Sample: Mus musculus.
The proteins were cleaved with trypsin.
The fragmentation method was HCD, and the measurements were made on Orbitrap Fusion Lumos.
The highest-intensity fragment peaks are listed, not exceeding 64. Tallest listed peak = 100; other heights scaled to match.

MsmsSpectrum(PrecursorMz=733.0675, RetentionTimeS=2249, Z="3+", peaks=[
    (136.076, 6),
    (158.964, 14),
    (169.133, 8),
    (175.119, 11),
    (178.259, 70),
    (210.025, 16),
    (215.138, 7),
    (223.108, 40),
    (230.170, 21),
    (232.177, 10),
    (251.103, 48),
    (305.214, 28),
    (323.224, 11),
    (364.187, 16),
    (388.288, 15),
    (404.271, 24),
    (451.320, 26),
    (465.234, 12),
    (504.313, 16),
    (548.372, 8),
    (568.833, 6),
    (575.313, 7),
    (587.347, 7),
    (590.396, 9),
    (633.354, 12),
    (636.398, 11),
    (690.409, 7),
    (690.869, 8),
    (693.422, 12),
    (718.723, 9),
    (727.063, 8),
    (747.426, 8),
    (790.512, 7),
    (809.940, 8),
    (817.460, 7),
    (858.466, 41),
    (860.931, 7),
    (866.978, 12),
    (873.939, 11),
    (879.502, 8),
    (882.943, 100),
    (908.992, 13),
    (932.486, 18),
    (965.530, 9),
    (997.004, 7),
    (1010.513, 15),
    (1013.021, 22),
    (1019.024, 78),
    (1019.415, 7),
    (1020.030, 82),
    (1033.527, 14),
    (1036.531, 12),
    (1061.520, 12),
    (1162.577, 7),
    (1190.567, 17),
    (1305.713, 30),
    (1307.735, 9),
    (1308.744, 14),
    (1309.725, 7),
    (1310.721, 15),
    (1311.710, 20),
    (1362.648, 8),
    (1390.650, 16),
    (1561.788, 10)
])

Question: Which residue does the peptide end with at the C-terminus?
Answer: K, that is, lysine.

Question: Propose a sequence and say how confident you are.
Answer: SYLTPVRDEEAESLRK(tmtpro) (prob. 99%)

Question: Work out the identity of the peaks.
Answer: b2 251.103, y12-17^2 858.466, a2 223.108, whole tag 305.214, y1 451.320, y4^2 404.271, b8 932.486, b10 1190.567, y6^2 504.313, b12 1390.650, b3 364.187, a9 1033.527, y13-17^2 908.992, y12^2 866.978, y8^2 633.354, b9 1061.520, b4 465.234, b15^2 873.939, y14-17^2 965.530, y2-17 590.396, a12 1362.648, y9^2 690.869, y11-17^2 809.940, parent-18^3 727.063, y4-17 790.512, b7 817.460, a10 1162.577, y7^2 568.833, immonium Y 136.076

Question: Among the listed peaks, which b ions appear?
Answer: b2, b3, b4, b7, b8, b9, b10, b12 and b15.

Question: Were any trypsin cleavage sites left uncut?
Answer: Missed cleavages: 2; C-terminal to R7 and R15.

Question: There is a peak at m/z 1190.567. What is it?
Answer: The peak at m/z 1190.567 is assigned to b10, which represents the first 10 residues (SYLTPVRDEE), charge 1+.

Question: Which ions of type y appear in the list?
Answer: y1, y4, y6, y7, y8, y9 and y12.